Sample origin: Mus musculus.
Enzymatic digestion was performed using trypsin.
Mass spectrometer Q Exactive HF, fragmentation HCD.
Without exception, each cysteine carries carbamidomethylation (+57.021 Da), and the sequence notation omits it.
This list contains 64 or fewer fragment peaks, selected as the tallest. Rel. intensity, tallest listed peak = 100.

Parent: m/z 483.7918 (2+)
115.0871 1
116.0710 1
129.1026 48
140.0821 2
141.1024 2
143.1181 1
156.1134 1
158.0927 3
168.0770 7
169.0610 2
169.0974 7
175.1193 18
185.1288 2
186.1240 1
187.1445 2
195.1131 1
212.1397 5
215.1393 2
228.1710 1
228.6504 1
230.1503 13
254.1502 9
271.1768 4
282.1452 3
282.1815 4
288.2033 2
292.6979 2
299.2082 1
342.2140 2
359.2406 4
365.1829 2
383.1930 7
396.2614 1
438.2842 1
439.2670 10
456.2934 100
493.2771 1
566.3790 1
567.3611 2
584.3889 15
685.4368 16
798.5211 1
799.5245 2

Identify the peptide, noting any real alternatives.
AVDPKPAIR 95%

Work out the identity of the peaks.
internal PA-28 (141.10), a2 (143.12), y1-17 (158.09), internal PA (169.10), y1 (175.12), internal AI (185.13), y4^2+ (228.65), y2-17 (271.18), internal PAI (282.18), y2 (288.20), y5^2+ (292.70), y3-17 (342.21), y3 (359.24), b4-18 (365.18), b4 (383.19), y4-18 (438.28), y4-17 (439.27), y4 (456.29), b5-18 (493.28), y5-17 (567.36), y5 (584.39)